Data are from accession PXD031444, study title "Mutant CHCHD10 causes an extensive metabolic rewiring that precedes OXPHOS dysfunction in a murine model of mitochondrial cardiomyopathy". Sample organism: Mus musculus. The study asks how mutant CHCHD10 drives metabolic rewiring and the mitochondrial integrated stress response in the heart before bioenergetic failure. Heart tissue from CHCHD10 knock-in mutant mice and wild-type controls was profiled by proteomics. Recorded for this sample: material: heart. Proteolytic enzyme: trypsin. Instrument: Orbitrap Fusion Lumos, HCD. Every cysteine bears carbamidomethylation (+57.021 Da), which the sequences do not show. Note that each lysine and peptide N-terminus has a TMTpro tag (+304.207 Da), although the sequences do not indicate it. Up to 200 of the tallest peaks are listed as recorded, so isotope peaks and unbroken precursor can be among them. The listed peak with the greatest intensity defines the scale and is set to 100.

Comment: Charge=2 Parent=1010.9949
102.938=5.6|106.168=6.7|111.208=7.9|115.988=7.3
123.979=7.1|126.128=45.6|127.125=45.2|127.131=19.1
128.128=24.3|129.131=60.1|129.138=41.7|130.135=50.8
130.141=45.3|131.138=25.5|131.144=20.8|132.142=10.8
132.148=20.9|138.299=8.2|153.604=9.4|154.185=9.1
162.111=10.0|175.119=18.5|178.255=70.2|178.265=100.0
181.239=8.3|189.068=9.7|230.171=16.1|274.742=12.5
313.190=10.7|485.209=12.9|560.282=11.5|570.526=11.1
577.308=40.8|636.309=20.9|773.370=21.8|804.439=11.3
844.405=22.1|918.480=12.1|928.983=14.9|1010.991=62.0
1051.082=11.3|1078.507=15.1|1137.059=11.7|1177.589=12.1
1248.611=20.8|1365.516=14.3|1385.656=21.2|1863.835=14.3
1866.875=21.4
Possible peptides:
* CGNHAVCNNLPGTFR (prob. 0.99)
Mass error: +3.0 ppm
Explained intensity: 61%
Backbone bonds with an ion: 8 of 14
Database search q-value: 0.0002
Source protein: Nidogen-1 (Nid1, P10493)
Position in protein: 719-733
Measured neutral mass: 2019.975 Da
Peak identities: 175.119 = y1 | 577.308 = y5 | 804.439 = y7 | 918.480 = y8 | 1078.507 = y9 | 1177.589 = y10 | 1248.611 = y11 | 636.309 = b3 | 773.370 = b4 | 844.405 = b5 | 560.282 = y5-NH3 | 1010.991 = p 2+ | 126.128 = tag reporter | 127.125 = tag reporter | 127.131 = tag reporter | 128.128 = tag reporter | 129.131 = tag reporter | 129.138 = tag reporter | 130.135 = tag reporter | 130.141 = tag reporter | 131.138 = tag reporter | 131.144 = tag reporter | 132.142 = tag reporter | 132.148 = tag reporter